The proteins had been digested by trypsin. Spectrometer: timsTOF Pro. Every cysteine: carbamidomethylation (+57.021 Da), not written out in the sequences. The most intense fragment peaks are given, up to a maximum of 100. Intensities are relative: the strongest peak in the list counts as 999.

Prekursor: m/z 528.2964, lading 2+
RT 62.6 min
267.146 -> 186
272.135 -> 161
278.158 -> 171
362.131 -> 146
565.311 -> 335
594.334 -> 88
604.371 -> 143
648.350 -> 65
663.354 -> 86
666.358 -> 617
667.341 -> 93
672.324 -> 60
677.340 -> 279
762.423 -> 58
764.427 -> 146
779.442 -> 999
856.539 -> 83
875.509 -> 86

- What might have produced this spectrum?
  YLLTLNYR
P(correct): 99%

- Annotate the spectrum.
  - y4, 565.31
- b5, 604.37
- y5-H2O, 648.35
- y5, 666.36
- y6-NH3, 762.42
- y6, 779.44
- y7-NH3, 875.51